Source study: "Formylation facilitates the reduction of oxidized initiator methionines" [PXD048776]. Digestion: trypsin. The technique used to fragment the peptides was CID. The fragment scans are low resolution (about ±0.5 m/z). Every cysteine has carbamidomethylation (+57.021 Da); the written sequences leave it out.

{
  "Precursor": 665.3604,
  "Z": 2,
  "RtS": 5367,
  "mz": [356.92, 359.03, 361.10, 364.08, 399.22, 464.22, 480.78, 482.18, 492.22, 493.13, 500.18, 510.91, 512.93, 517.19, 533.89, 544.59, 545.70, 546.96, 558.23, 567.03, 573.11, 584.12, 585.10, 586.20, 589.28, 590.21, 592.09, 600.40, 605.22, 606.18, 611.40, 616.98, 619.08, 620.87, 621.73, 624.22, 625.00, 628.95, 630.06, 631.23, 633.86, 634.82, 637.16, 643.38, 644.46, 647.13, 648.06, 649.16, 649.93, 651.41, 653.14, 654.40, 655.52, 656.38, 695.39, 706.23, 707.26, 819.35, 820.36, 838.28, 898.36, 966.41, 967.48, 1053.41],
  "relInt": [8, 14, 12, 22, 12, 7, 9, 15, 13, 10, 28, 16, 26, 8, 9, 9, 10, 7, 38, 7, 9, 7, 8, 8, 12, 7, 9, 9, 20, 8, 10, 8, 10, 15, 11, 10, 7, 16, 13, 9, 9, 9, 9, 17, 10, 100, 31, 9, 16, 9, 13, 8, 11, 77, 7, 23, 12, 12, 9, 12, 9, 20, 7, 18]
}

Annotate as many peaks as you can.
492.22 is y(4) | 605.22 is y(5) +L | 706.23 is y(6) +T | 819.35 is y(7) +L | 1053.41 is y(9) +SF | 624.22 is b(5) | 838.28 is b(7) +TL | 364.08 is y(3) or b(3) | 966.41 is y(8) or b(8) | 656.38 is precursor-H2O++

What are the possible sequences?
YLSFLTLKPTM(+15.99)
Conf.: 95%

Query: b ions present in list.
b5 and b7.